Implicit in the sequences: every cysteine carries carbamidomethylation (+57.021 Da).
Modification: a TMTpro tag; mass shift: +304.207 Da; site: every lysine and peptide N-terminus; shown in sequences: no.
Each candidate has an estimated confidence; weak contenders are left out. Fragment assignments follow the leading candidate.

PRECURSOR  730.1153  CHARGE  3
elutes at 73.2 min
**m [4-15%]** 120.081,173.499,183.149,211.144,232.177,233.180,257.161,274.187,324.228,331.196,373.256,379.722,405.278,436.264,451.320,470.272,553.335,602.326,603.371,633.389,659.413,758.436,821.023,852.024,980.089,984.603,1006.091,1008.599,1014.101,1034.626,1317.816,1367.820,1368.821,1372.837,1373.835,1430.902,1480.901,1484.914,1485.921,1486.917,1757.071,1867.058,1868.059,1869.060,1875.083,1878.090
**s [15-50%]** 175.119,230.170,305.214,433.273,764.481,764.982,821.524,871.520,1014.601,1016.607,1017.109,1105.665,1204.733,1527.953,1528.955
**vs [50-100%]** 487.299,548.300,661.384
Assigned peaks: y1 175.12, y2 274.19, y3 373.26, y4 487.30, y5 602.33, y6 1034.63, y7 1105.67, y7++ 553.34, y8 1204.73, y9 1317.82, y9++ 659.41, y10 1430.90, y11 1527.95, y11++ 764.48, y12++ 821.02, b1 433.27, b2 548.30, b3 661.38, b4 758.44, b5 871.52, b6 984.60, y2-NH3 257.16, y4-NH3 470.27, a1 405.28, a3 633.39, internal LP-CO 183.15, internal LP 211.14, internal LPI 324.23, tag ion 305.21, y11++ isotope 764.98, y12++ isotope 821.52, y11 isotope 1528.96
Best hit: QDLPILVAKDNVVR
P(correct): 99%
Modifications: only the fixed ones; Formula: C86[13C]14H172N22[15N]4O27; Theoretical neutral mass: 2187.3236 Da; Precursor mass error: +0.2 ppm; Source protein: Neurocan core protein (Ncan, P55067); Protein positions: 88-101; Observed mass: 2187.324 Da; Order not shown by the fragments: none

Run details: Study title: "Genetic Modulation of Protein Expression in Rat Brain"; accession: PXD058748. The sample material stems from Rattus norvegicus. Sample details: material: whole brain. Protease used: trypsin. Instrument used: Orbitrap Fusion. Fragmentation used: HCD.